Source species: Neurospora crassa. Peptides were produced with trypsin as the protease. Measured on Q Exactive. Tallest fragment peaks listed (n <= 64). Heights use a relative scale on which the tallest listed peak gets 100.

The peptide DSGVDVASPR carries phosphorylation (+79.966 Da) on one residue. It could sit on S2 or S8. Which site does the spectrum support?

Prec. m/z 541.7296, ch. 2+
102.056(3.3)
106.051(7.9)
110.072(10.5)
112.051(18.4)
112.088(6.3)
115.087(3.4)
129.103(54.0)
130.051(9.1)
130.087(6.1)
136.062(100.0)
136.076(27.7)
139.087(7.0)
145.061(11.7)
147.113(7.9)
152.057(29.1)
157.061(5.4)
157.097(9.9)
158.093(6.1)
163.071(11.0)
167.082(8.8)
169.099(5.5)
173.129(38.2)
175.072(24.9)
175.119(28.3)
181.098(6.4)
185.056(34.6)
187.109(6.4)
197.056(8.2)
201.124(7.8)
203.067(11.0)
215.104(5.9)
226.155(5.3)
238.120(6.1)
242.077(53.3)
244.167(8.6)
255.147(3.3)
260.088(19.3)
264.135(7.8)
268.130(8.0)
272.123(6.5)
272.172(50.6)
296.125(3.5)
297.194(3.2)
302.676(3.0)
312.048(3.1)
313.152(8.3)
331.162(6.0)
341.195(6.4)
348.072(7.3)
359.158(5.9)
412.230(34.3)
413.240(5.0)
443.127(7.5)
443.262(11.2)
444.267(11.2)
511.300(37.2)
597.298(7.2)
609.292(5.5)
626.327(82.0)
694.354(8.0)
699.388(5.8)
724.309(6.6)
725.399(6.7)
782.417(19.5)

The ions b2+ at 203.067, b3+ at 260.088 and y6+ at 724.309 fit S8 and not S2. S8 carries the modification: DSGVDVAS(ph)PR.

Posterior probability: 99%
Peak identities: 175.12 -> y1+, 272.17 -> y2+, 724.31 -> y6+, 203.07 -> b2+, 260.09 -> b3+, 359.16 -> b4+, 158.09 -> y1-NH3+, 255.15 -> y2-NH3+, 341.20 -> y3-H3PO4+, 412.23 -> y4-H3PO4+, 511.30 -> y5-H3PO4+, 626.33 -> y6-H3PO4+, 725.40 -> y7-H3PO4+, 782.42 -> y8-H3PO4+, 185.06 -> b2-H2O+, 242.08 -> b3-H2O+, 175.07 -> a2+, 331.16 -> a4+, 129.10 -> int GV-CO, 145.06 -> int SG, 157.10 -> int GV, 187.11 -> int VD-CO, 215.10 -> int VD, 272.12 -> int GVD, 112.09 -> Imm-R-NH3